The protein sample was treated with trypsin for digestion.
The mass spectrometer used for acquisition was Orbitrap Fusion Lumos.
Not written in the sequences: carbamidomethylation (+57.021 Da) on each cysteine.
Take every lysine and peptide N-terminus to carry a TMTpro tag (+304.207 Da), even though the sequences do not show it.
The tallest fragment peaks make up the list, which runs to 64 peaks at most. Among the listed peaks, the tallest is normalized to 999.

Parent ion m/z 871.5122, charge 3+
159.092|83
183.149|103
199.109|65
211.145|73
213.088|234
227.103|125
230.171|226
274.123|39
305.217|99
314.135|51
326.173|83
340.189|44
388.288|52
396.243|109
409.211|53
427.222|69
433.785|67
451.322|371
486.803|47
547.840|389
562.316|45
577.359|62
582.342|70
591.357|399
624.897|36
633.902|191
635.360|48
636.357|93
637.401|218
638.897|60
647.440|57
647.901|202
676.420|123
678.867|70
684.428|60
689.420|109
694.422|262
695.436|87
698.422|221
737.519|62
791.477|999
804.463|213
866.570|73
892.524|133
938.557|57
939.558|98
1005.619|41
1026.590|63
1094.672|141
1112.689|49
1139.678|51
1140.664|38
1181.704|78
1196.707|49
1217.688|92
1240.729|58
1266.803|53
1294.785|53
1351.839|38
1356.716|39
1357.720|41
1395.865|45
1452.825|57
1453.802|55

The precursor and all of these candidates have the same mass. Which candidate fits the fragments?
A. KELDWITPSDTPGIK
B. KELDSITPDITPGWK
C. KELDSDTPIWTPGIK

B; KELDSITPDITPGWK. b and y ions matched: 6 for A, 17 for B and 10 for C.

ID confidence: near certain, 99%
Assignments:
y1 +K 451.322
y2 +W 637.401
y3 +G 694.422
y4 +P 791.477
y4++ 396.243
y5 +T 892.524
y8 +PDI 1217.688
b1 +K 737.519
b2++ +E 433.785
b4 +LD 1094.672
b4++ 547.840
b5 +S 1181.704
b5++ 591.357
b6 +I 1294.785
b6++ 647.901
b7++ +T 698.422
b9++ +PD 804.463
b6-H2O++ 638.897
b7-H2O++ 689.420
a6 1266.803
internal TP 199.109
internal PD 213.088
internal TPD 314.135
internal PDI 326.173
internal ITPD 427.222
imm. W 159.092
intact tag 305.217